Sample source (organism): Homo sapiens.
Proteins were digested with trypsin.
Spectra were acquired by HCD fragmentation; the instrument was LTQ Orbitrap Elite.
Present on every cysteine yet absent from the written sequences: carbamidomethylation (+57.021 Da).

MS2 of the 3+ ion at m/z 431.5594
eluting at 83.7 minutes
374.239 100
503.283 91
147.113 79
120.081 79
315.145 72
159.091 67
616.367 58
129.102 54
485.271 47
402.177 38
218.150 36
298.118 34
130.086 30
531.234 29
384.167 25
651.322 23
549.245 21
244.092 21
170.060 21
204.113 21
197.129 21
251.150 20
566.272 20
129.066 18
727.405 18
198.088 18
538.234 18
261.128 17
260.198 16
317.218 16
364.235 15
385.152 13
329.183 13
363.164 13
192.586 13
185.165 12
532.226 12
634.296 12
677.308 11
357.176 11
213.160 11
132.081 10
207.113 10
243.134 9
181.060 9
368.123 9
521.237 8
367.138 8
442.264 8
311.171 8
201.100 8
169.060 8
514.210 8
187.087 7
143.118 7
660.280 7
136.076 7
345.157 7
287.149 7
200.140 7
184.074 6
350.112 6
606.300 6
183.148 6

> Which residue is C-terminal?
Lysine, symbol K.

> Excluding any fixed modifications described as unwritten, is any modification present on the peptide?
No modifications to list.

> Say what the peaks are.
[(147.113, "y1 +K"), (260.198, "y2 +L"), (317.218, "y3 +G"), (374.239, "y4 +G"), (503.283, "y5 +E"), (616.367, "y6 +L"), (315.145, "b2 +WQ"), (402.177, "b3 +S"), (549.245, "b4 +F"), (677.308, "b5 +Q"), (129.102, "y1-H2O"), (130.086, "y1-NH3"), (485.271, "y5-H2O"), (727.405, "y7-NH3"), (298.118, "b2-NH3"), (384.167, "b3-H2O"), (385.152, "b3-NH3"), (531.234, "b4-H2O"), (660.280, "b5-NH3"), (287.149, "a2"), (243.134, "int(LE)"), (244.092, "int(EGG)"), (345.157, "int(QSF-H2O)"), (357.176, "int(LEGG)"), (363.164, "int(QSF)"), (120.081, "imm F"), (159.091, "imm W")]

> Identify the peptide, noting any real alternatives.
WQSFQLEGGLK (very strong)

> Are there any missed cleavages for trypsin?
Missed sites: 0.

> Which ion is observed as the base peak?
The ion y4 gives the peak at m/z 374.239; it corresponds to the last 4 residues (GGLK), charge 1+.

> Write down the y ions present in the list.
y1, y2, y3, y4, y5 and y6.

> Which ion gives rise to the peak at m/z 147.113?
The annotation at m/z 147.113 is y1, which stands for the last residue (K), charge 1+.